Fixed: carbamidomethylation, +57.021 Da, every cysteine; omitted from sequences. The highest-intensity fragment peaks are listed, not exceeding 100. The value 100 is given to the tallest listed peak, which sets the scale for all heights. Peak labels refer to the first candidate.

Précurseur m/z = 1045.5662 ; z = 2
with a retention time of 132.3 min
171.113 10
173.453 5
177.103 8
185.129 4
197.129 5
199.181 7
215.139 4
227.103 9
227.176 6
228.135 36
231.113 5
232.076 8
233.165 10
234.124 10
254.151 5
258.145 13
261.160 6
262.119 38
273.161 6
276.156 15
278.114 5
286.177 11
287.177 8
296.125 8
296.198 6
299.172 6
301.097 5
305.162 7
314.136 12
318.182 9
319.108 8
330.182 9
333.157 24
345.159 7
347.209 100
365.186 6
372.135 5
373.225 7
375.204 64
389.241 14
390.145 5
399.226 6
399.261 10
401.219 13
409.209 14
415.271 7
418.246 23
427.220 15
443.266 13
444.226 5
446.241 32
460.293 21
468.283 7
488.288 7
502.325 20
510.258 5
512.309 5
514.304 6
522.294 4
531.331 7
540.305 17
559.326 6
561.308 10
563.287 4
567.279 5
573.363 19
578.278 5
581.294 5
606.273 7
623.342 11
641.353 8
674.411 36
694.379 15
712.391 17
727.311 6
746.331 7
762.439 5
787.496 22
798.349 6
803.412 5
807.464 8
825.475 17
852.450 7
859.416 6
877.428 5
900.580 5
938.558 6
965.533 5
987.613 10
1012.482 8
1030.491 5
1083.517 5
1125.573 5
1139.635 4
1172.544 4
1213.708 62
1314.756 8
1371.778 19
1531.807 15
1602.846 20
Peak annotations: 276.156 = y(2) +EK, 389.241 = y(3) +I, 502.325 = y(4) +L, 573.363 = y(5) +A, 674.411 = y(6) +T, 787.496 = y(7) +I, 900.580 = y(8) +I, 987.613 = y(9) +S, 1213.708 = y(11) +PE, 1314.756 = y(12) +T, 1371.778 = y(13) +G, 1531.807 = y(14) +C, 1602.846 = y(15) +A, 171.113 = b(2) +IG, 228.135 = b(3) +G, 375.204 = b(4) +F, 488.288 = b(5) +I, 559.326 = b(6) +A, 877.428 = b(9) +CGT, 258.145 = y(2)-H2O, 859.416 = b(9)-H2O, 1172.544 = b(12)-H2O, 347.209 = a(4), 460.293 = a(5), 531.331 = a(6), 262.119 = int GGF, 286.177 = int ITA, 296.125 = int PES-H2O, 301.097 = int CGT-H2O, 314.136 = int PES, 318.182 = int GFI, 319.108 = int CGT, 345.159 = int IAC, 390.145 = int ACGT, 399.261 = int IITA, 427.220 = int PESI, 540.305 = int PESII, 641.353 = int PESIIT
Best candidate: IGGFIACGTPESIITALIEK
Certainty: very high, 99%
Other possibilities: n/a
Modified residues: only the fixed ones
Calculated monoisotopic mass: 2089.1129 Da
Explained intensity: 58%
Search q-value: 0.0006
Source protein: 3-oxoacid CoA-transferase, A subunit (ctfA, D5RCS0)
Protein's organism: Fusobacterium nucleatum
Termini: one end was not made by the enzyme
Order not shown by the fragments: I1-G2, P10-E11, E19-K20

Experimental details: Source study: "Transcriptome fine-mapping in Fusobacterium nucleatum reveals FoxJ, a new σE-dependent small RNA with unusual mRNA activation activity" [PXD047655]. Species: Fusobacterium nucleatum subsp. nucleatum ATCC 23726. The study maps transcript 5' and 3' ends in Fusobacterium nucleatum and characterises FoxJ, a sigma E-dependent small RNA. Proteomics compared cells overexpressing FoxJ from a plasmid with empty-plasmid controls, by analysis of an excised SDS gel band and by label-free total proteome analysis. Sample conditions: strain: ATCC 23726; material: cells; genome: NZ_CP028109.1. Protease: trypsin. Precursors were fragmented using HCD; instrument: Orbitrap Fusion.